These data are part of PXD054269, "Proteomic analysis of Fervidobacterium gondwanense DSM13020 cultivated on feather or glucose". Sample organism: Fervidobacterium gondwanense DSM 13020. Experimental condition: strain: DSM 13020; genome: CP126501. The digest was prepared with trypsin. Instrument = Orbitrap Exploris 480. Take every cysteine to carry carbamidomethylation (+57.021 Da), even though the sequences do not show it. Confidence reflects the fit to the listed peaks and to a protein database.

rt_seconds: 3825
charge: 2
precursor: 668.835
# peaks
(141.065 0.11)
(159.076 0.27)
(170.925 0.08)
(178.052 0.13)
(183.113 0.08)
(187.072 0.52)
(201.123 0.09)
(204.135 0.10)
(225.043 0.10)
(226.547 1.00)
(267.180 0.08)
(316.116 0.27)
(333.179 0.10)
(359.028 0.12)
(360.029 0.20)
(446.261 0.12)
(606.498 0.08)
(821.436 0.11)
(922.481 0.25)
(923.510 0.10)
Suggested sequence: GEEVTFEVIEGK
Match confidence: very strong
Not ruled out: none
PTMs: none
Calculated monoisotopic mass: 1335.6558 Da
Intensity explained: 49%
Backbone bonds with an ion: 7 of 11
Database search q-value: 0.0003
Protein match: Ornithine carbamoyltransferase (SAMN02745226_01553, A0A1M7T590)
Position in protein: 278-289
Order not fixed by the main ion series: G1-E2, F6-V8, G11-K12
Peak assignments: 204.135 = y2, 333.179 = y3, 446.261 = y4, 821.436 = y7, 922.481 = y8, 187.072 = b2, 316.116 = b3, 159.076 = a2, 183.113 = VT-H2O internal, 201.123 = VT internal